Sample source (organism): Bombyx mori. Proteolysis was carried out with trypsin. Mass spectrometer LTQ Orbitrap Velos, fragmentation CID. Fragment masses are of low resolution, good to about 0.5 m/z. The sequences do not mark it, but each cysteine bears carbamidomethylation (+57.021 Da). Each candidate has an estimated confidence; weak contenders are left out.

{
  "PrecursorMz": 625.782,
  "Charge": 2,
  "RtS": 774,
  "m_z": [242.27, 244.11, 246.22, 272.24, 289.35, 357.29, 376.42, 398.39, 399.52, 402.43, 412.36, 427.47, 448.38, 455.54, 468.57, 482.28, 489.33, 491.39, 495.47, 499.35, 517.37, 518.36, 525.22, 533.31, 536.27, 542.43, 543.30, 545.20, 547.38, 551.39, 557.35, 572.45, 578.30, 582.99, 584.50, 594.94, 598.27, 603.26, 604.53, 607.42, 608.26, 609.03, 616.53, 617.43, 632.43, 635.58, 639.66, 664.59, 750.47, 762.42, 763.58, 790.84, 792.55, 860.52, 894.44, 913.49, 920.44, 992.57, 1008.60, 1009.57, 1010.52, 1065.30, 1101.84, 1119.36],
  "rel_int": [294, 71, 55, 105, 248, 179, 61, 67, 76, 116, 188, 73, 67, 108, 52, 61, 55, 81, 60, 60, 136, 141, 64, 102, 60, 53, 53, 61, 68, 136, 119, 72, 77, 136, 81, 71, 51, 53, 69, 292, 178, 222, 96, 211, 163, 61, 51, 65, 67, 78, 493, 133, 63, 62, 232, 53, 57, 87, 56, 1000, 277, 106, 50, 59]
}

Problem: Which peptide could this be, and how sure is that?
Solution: LQDMMDDINR (0.99)

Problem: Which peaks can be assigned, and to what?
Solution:
  289.35 y2
  402.43 y3
  517.37 y4
  632.43 y5
  763.58 y6
  894.44 y7
  1009.57 y8
  242.27 b2
  357.29 b3
  272.24 y2-NH3
  499.35 y4-H2O
  992.57 y8-NH3
  1010.52 y8 iso1

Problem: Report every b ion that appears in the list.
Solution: b2 and b3.

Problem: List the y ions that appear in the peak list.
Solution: y2, y3, y4, y5, y6, y7 and y8.